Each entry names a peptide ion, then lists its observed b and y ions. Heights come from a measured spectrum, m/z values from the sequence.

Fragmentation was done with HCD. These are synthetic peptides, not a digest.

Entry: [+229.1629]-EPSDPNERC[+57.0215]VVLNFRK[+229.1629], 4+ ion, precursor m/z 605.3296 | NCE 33
```text
(340.226, 1) "y3++"
(359.213, 6) "b1"
(376.276, 2) "y1"
(474.285, 2) "y9+++"
(587.665, 100) "y12+++"
(632.873, 3) "y8++"
(658.325, 40) "b4"
(687.368, 4) "y15+++"
(707.335, 1) "b10++"
(756.869, 1) "b11++"
```

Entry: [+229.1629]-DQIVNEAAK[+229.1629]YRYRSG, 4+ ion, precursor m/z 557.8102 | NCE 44
```text
(163.071, 2) "y2"
(319.172, 3) "y3"
(345.197, 46) "b1"
(401.204, 1) "y6++"
(434.249, 8) "y9+++"
(473.256, 100) "b2"
(482.236, 7) "y4"
(515.277, 1) "y11+++"
(548.300, 1) "y12+++"
(586.340, 30) "b3"
(615.351, 2) "y8++"
(650.870, 5) "y9++"
(685.408, 6) "b4"
(715.391, 3) "y10++"
(772.413, 7) "y11++"
(799.451, 3) "b5"
(821.947, 4) "y12++"
(878.489, 1) "y13++"
(928.494, 1) "b6"
(942.518, 1) "y14++"
```

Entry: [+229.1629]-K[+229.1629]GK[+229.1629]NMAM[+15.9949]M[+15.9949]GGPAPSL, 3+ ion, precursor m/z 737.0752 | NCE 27
```text
(219.134, 8) "y2"
(316.187, 100) "y3"
(387.224, 1) "y4"
(484.277, 4) "y5"
(541.298, 2) "y6"
(558.379, 1) "b4++"
(587.428, 1) "b1"
(598.320, 1) "y7"
(623.899, 2) "b5++"
(659.418, 4) "b6++"
(732.935, 4) "b7++"
(806.453, 2) "b8++"
(834.964, 4) "b9++"
(863.474, 13) "b10++"
(912.001, 1) "b11++"
(947.519, 39) "b12++"
```